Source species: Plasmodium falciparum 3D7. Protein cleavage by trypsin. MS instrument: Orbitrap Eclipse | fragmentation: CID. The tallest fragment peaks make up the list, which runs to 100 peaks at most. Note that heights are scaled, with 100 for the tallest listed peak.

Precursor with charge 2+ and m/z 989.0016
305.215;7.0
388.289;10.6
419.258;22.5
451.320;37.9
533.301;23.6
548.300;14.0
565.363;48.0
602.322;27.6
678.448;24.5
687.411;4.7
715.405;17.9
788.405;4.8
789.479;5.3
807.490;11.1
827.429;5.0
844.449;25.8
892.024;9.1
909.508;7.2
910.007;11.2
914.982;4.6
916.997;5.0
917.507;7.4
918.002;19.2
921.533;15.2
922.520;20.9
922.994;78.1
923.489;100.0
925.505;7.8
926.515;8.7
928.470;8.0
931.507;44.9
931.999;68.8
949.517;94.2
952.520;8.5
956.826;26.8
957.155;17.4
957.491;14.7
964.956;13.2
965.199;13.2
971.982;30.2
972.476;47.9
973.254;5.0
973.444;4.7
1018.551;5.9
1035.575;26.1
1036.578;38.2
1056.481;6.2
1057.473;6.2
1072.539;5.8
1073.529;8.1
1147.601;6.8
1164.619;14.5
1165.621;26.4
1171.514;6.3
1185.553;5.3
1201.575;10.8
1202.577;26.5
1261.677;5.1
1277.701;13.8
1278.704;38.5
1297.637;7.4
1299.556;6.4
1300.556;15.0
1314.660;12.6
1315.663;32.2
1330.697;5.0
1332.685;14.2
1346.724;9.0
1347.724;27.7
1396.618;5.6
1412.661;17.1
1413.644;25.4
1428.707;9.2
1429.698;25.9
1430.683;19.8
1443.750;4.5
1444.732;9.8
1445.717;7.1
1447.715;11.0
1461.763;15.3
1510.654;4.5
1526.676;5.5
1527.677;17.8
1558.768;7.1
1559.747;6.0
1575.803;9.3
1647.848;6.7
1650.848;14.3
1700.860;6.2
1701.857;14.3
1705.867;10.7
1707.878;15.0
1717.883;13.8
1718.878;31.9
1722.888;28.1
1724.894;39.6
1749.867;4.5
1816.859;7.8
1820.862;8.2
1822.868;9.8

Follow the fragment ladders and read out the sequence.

The precursor has m/z 989.0016 and charge 2+, which gives a neutral mass of 1975.989 Da.

y series, read from the C-terminus, beginning at water plus a proton (19.018):
y1 451.320: +432.302 = K(+304.21)
y2 565.363: +114.043 = N
y3 678.448: +113.085 = L/I
y4 807.490: +129.042 = E
y5 921.533: +114.043 = N
y6 1035.575: +114.042 = N
y7 1164.619: +129.044 = E
y8 1277.701: +113.082 = L/I
Interval from the last y ion to the full peptide (MH+): 699.29 = residues left unassigned

Start at 1.007 (a proton) and follow the b series from the N-terminus:
b1 419.258: +418.251 = N with the terminal +304.21
b2 533.301: +114.043 = N
b 1299.556: +766.255 = residues left unassigned
b 1526.676: +227.120 = a gap consistent with A + R, or L/I + N, or Q + V
Gap from the last b ion to MH+ - H2O: 432.31 = K(+304.21)

Joining the ladders at b 533.301 and y 1277.701: 167.00 = S(+79.97)

The matching peptide is [TMTpro]-NNS[Phospho]LENNEINK[TMTpro]; 1975.986 Da is its calculated mass. These steps cannot tell L from I.

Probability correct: 0.99
Assigned peaks:
* 305.22 = whole tag
* 419.26 = b1
* 451.32 = y1
* 533.30 = b2
* 565.36 = y2
* 602.32 = b3-H3PO4
* 678.45 = y3
* 715.41 = b4-H3PO4
* 789.48 = y4-H2O
* 807.49 = y4
* 844.45 = b5-H3PO4
* 921.53 = y5
* 1018.55 = y6-NH3
* 1035.58 = y6
* 1072.54 = b7-H3PO4
* 1147.60 = y7-NH3
* 1164.62 = y7
* 1201.58 = b8-H3PO4
* 1277.70 = y8
* 1299.56 = b8
* 1314.66 = b9-H3PO4
* 1346.72 = y9-H3PO4
* 1428.71 = b10-H3PO4
* 1526.68 = b10